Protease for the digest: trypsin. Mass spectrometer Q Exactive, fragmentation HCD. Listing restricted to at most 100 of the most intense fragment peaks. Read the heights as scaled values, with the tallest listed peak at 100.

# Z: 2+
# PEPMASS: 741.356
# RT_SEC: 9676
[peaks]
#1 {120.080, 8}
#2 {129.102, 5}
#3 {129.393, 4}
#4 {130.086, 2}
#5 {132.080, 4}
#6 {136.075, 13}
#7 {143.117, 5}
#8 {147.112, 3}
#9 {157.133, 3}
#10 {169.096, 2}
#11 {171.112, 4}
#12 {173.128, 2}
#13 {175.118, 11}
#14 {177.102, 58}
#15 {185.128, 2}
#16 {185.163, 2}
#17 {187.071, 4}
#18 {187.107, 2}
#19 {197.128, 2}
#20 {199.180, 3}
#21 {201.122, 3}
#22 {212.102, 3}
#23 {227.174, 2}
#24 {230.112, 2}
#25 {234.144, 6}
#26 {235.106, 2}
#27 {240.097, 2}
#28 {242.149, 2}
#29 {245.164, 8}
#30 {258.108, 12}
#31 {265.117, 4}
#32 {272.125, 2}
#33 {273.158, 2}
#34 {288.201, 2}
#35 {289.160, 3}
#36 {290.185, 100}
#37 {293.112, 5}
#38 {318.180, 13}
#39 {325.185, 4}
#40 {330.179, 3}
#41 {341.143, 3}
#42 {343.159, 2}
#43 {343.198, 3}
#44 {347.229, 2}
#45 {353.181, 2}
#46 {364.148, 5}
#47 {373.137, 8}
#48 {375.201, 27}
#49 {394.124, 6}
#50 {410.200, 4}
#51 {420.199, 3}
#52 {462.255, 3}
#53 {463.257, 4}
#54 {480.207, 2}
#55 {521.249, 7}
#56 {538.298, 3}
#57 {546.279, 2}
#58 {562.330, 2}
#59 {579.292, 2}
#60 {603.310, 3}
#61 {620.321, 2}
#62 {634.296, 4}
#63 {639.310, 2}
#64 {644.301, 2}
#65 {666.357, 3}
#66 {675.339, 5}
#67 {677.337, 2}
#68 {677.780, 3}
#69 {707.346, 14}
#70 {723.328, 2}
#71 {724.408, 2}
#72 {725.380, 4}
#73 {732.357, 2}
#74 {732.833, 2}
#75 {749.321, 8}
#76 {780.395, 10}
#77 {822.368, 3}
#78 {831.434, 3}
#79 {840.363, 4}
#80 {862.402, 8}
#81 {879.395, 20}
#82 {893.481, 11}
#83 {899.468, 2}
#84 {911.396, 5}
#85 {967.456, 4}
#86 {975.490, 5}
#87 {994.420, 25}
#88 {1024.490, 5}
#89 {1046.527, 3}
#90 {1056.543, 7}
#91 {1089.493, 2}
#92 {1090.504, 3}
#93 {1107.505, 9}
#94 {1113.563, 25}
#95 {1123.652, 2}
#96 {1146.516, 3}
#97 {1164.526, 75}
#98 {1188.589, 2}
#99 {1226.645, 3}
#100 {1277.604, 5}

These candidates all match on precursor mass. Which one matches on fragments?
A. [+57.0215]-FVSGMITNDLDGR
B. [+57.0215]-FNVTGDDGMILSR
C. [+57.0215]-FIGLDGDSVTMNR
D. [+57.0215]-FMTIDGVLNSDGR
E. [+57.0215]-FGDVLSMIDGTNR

(C)

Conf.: 0.85
Assignments: 120.08 -> Imm-F, 143.12 -> internal IG-28, 169.10 -> internal SV-18, 171.11 -> internal IG, 173.13 -> internal VT-28, 175.12 -> y(1), 177.10 -> a(1), 187.11 -> internal SV, 201.12 -> internal VT, 289.16 -> y(2), 290.19 -> a(2), 318.18 -> b(2), 343.16 -> internal GLDG, 375.20 -> b(3), 420.20 -> y(3), 521.25 -> y(4), 603.31 -> b(5), 620.32 -> y(5), 639.31 -> y(12)^2, 707.35 -> y(6), 732.36 -> parent-18^2, 732.83 -> parent-17^2, 822.37 -> y(7), 862.40 -> b(8), 879.40 -> y(8), 994.42 -> y(9), 1089.49 -> y(10)-18, 1090.50 -> y(10)-18 M+1, 1107.51 -> y(10), 1146.52 -> y(11)-18, 1164.53 -> y(11), 1277.60 -> y(12)